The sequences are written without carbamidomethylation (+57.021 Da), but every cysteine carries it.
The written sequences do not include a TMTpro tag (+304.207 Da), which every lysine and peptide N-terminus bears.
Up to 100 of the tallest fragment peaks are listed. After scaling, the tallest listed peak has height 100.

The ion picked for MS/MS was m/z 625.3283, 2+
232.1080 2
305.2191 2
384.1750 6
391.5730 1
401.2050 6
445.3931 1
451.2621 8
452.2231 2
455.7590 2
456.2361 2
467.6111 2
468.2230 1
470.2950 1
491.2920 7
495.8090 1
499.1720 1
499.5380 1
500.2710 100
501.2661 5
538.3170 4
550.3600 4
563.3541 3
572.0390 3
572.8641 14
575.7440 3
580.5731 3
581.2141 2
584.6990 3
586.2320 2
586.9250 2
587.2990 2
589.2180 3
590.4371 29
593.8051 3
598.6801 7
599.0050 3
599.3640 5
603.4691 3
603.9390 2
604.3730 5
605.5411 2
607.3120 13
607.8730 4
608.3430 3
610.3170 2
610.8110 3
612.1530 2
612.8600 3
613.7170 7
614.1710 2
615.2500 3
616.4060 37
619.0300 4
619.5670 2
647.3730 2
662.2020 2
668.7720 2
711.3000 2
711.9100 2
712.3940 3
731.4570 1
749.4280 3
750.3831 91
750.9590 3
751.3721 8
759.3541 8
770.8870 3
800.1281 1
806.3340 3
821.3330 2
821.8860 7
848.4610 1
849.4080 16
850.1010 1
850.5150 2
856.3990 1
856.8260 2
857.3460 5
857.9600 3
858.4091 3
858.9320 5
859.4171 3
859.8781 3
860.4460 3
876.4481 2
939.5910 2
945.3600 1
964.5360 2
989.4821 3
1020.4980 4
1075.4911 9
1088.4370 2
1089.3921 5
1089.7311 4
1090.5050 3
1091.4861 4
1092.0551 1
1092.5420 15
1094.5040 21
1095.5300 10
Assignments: 401.21 [y(3) +PER], 500.27 [y(4) +V], 759.35 [y(7) +GSD], 491.29 [b(1) +W], 750.38 [b(4) +GSD], 849.41 [b(5) +V], 1075.49 [b(7) +PE], 384.18 [y(3)-NH3], 501.27 [y(4) iso1]
Proposed peptide: WGSDVPER
Est. probability: 90%
Calculated monoisotopic mass: 1248.6423 Da; Matched intensity: 40%; Bonds covered: 4 of 7; Source protein: Tetratricopeptide repeat protein (KY5_3009c, A0A291Q957); Position in protein: 127-134; Taxon: Streptomyces formicae; Neutral mass: 1248.642 Da

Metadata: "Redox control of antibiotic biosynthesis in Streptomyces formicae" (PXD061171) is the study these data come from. The sample material stems from Streptomyces formicae. Sample conditions: material: whole-cell biomass; medium: SFM agar; time: 5 days growth. Protease for the digest: trypsin. Mass spectrometer Orbitrap Eclipse, fragmentation CID.